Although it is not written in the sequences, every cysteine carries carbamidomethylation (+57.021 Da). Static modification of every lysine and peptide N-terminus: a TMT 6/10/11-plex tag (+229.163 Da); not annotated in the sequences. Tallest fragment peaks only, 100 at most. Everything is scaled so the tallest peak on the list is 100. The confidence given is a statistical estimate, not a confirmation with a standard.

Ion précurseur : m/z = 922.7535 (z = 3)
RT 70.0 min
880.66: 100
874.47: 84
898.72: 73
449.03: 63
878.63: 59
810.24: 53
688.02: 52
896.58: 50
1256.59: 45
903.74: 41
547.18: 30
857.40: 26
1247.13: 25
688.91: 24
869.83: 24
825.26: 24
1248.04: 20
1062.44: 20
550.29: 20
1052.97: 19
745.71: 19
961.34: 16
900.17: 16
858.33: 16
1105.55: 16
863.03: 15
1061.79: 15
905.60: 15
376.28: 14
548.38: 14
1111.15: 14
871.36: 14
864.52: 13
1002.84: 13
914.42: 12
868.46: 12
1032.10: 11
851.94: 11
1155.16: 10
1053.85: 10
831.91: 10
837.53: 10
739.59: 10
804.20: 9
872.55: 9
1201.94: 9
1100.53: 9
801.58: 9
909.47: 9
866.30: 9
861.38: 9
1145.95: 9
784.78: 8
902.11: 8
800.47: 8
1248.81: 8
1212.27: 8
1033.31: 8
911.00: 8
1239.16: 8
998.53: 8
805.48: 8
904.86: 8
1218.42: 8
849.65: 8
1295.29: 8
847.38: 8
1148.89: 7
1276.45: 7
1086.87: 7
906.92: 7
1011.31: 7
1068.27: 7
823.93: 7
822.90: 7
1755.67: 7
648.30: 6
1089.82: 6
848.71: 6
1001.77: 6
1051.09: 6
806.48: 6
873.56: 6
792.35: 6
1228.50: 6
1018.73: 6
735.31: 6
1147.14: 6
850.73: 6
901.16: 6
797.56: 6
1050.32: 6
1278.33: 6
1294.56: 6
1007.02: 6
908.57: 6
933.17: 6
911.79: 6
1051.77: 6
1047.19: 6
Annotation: y1 +K 376.28; y3 +YK 896.58; y3 2+ 449.03; y8 2+ 745.71; y9 2+ +E 810.24; y11 2+ +MD 933.17; b3 +MAD 547.18; b4 +T 648.30; b5 +S 735.31; b13 1755.67; y13-H2O 2+ 1051.09; y14-H3PO4 2+ 1061.79; b8-H3PO4 1050.32; b10-H3PO4 1294.56; y7 2+ or b10-H2O 2+ 688.02; b13 2+ or y3-H2O 878.63
Sequence: MADTSS[+79.9663]MDEDFESDYKK
Probability correct: 65%
Alternative assignments: MADTS[+79.9663]SMDEDFESDYKK (confidence 30%); MADT[+79.9663]SSMDEDFESDYKK (confidence 5%)
Protein: Ubiquitin carboxyl-terminal hydrolase 32 (USP32, Q8NFA0)
Protein positions: 1583-1599

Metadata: In terms of species, the sample is from Homo sapiens. The sample: strain: HEK293T; material: cells; extract: phosphopeptide enrichment (Fe-NTA); fraction: 5. Protease used: trypsin. Data were collected with CID fragmentation on Orbitrap Fusion Lumos. MS2 resolution: low (0.5 m/z tolerance).